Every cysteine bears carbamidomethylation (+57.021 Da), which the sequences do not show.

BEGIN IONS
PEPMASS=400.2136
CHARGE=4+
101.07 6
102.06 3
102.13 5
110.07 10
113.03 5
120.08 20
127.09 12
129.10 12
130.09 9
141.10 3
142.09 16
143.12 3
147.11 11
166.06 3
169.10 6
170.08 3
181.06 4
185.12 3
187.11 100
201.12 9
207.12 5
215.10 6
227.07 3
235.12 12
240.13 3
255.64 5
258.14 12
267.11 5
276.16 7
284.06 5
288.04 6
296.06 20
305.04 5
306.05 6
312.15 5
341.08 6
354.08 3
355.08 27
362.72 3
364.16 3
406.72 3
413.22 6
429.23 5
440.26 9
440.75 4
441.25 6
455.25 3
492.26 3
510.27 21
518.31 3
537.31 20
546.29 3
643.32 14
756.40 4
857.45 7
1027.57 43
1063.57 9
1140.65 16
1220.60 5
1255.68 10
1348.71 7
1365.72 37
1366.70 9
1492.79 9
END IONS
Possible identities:
1. DVQDIFRLTPHEK 0.99
Molecular formula: C71H112N20O22; Calculated mass: 1596.8260 Da; Explained intensity: 57%; Bonds covered: 9 of 12
Marked peaks: 147.11 is y1 | 276.16 is y2 | 413.22 is y3 | 510.27 is y4 | 255.64 is y4^2+ | 440.75 is y7^2+ | 1027.57 is y8 | 1140.65 is y9 | 1255.68 is y10 | 215.10 is b2 | 129.10 is y1-18 | 130.09 is y1-17 | 258.14 is y2-18 | 1365.72 is y11-18 | 1366.70 is y11-17 | 187.11 is a2 | 207.12 is internal PH-28 | 235.12 is internal PH | 364.16 is internal PHE | 518.31 is internal FRLT | 101.07 is imm Q | 102.06 is imm E | 110.07 is imm H | 120.08 is imm F

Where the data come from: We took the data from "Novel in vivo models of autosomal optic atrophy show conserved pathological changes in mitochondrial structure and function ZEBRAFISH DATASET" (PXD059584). This one is from Danio rerio. Sample conditions: material: larval heads. Protease used: trypsin. Spectra were acquired on Q Exactive. Multiply charged fragments may be listed at their singly charged m/z, since the data were charge-deconvoluted.